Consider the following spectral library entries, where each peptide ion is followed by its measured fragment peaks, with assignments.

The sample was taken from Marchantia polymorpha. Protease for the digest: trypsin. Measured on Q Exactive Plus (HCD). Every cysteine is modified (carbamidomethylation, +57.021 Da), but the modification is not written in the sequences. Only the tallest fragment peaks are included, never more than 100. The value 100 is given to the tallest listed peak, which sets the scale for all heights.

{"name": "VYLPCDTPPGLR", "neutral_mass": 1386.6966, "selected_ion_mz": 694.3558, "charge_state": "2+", "mass": [101.07, 102.06, 104.05, 107.28, 112.50, 113.07, 118.77, 120.08, 129.10, 130.09, 133.04, 136.08, 141.16, 147.11, 161.07, 173.09, 175.12, 183.15, 189.07, 197.13, 207.11, 215.14, 225.12, 227.10, 230.09, 232.11, 234.14, 235.11, 235.14, 242.15, 243.13, 249.16, 258.09, 260.10, 260.20, 263.14, 263.17, 266.50, 292.13, 302.10, 302.15, 333.19, 347.17, 354.16, 372.18, 373.12, 373.19, 376.22, 395.17, 434.26, 439.25, 442.28, 446.26, 449.22, 458.22, 460.19, 460.25, 473.21, 473.87, 474.17, 485.25, 497.74, 506.75, 509.28, 539.33, 554.27, 561.29, 563.29, 564.81, 571.31, 576.19, 635.33, 640.38, 662.32, 683.49, 685.86, 711.36, 718.39, 724.35, 755.40, 776.29, 792.36, 805.42, 834.38, 835.38, 852.40, 863.39, 904.49, 915.43, 950.43, 965.49, 1012.27, 1012.49, 1017.56, 1068.16, 1096.51, 1125.57, 1146.61, 1153.56, 1224.60], "abundance": [2, 5, 4, 2, 5, 2, 2, 2, 8, 5, 4, 59, 2, 9, 2, 2, 4, 2, 4, 4, 39, 12, 5, 3, 6, 2, 4, 20, 46, 4, 10, 3, 8, 5, 7, 68, 2, 2, 40, 2, 2, 2, 11, 6, 7, 5, 5, 4, 5, 2, 2, 2, 13, 2, 2, 2, 2, 2, 2, 6, 2, 4, 100, 2, 22, 4, 8, 19, 2, 3, 2, 2, 17, 2, 2, 3, 2, 2, 18, 16, 2, 4, 12, 4, 10, 17, 2, 12, 17, 5, 26, 4, 84, 4, 2, 5, 9, 5, 28, 8], "label": ["", "", "", "", "", "", "", "", "", "", "Imm-C(cam)", "Imm-Y", "", "", "", "", "y1", "", "", "", "", "", "", "", "internal-PC-CO", "", "", "", "a2", "", "", "", "internal-PC", "", "", "b2", "", "", "", "", "", "", "", "", "", "internal-PCD", "", "b3", "", "", "", "y4", "", "y8-H2O²⁺", "y8²⁺", "", "", "", "", "internal-PCDT", "", "y9-H2O²⁺", "y9²⁺", "", "y5", "", "", "y10²⁺", "", "", "", "", "y6", "", "", "", "", "", "", "y7", "", "", "", "", "", "", "", "", "y8", "", "", "", "y9", "", "", "", "y10", "", "", ""]}
Estimated probability: 99%